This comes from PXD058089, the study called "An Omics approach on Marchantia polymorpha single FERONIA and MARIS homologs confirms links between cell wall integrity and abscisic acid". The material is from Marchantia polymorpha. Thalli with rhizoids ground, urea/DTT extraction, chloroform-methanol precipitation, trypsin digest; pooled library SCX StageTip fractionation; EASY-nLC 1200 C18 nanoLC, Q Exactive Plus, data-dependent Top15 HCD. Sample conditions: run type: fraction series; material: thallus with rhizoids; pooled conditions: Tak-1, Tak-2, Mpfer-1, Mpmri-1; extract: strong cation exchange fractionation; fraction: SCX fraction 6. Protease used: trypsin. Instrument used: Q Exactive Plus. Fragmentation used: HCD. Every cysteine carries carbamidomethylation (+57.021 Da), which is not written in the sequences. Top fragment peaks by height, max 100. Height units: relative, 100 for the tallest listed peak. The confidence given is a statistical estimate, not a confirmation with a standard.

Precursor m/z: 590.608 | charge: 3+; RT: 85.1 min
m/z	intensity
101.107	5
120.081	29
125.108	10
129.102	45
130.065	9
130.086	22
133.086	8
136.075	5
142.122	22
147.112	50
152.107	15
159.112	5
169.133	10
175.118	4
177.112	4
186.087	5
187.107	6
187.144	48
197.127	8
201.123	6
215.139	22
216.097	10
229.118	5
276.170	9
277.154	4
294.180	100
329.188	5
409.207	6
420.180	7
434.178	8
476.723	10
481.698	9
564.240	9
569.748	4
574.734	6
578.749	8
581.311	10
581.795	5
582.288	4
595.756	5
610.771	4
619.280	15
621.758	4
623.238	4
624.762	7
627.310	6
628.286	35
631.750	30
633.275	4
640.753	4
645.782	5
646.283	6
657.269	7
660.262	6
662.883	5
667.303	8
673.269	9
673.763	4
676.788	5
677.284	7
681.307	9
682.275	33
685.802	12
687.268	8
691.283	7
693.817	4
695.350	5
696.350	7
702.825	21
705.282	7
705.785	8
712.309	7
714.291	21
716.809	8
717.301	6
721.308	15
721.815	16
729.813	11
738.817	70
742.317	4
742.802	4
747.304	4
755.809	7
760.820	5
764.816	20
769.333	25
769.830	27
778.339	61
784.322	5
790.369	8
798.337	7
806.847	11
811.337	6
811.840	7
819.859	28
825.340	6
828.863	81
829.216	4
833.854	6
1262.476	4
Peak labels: no assignments
First choice: no reliable match